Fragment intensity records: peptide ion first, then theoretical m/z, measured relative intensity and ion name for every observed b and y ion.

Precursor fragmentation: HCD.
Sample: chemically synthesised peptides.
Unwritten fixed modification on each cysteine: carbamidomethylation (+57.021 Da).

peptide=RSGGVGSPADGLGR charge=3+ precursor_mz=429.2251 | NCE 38
[
402.246 Th, 100 [y4]
588.310 Th, 66 [y6]
517.273 Th, 58 [y5]
514.273 Th, 55 [b6]
358.183 Th, 41 [b4]
601.305 Th, 41 [b7]
685.363 Th, 30 [y7]
457.252 Th, 27 [b5]
175.119 Th, 17 [y1]
556.278 Th, 16 [b13^2]
343.185 Th, 12 [y7^2]
232.140 Th, 10 [y2]
345.224 Th, 5 [y3]
301.162 Th, 4 [b3]
229.130 Th, 1 [b5^2]
]

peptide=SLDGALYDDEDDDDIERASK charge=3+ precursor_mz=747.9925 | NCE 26
[
1021.427 Th, 100 [y18^2]
843.342 Th, 60 [y14^2]
899.884 Th, 54 [y15^2]
963.914 Th, 45 [y17^2]
201.123 Th, 26 [b2]
761.811 Th, 18 [y13^2]
935.403 Th, 13 [y16^2]
704.297 Th, 9 [y12^2]
316.150 Th, 7 [b3]
444.209 Th, 5 [b5]
703.410 Th, 5 [y6]
1522.614 Th, 5 [y13]
1048.491 Th, 4 [y9]
1292.560 Th, 4 [y11]
818.437 Th, 2 [y7]
933.464 Th, 2 [y8]
234.145 Th, 1 [y2]
646.784 Th, 1 [y11^2]
1163.517 Th, 1 [y10]
1407.587 Th, 1 [y12]
]

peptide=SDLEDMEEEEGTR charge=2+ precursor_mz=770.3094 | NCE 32
[
1095.426 Th, 100 [y9]
849.358 Th, 73 [y7]
316.150 Th, 69 [b3]
203.066 Th, 67 [b2]
1224.469 Th, 58 [y10]
980.399 Th, 56 [y8]
720.316 Th, 42 [y6]
1207.431 Th, 40 [b10]
175.119 Th, 38 [y1]
591.273 Th, 36 [y5]
333.188 Th, 29 [y3]
445.193 Th, 29 [b4]
462.231 Th, 27 [y4]
560.220 Th, 22 [b5]
]

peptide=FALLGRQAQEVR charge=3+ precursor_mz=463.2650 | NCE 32
[
585.341 Th, 100 [y10^2]
620.860 Th, 56 [y11^2]
528.799 Th, 55 [y9^2]
472.257 Th, 36 [y8^2]
219.113 Th, 25 [b2]
274.187 Th, 24 [y2]
175.119 Th, 10 [y1]
332.197 Th, 4 [b3]
730.384 Th, 4 [y6]
531.289 Th, 3 [y4]
602.326 Th, 3 [y5]
403.230 Th, 2 [y3]
443.746 Th, 2 [y7^2]
]

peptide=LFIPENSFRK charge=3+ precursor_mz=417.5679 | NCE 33
[
439.230 Th, 100 [y7^2]
651.357 Th, 50 [y5]
780.400 Th, 50 [y6]
877.453 Th, 50 [y7]
261.160 Th, 21 [b2]
537.314 Th, 13 [y4]
450.282 Th, 5 [y3]
495.772 Th, 5 [y8^2]
390.704 Th, 4 [y6^2]
147.113 Th, 3 [y1]
303.214 Th, 2 [y2]
326.182 Th, 2 [y5^2]
]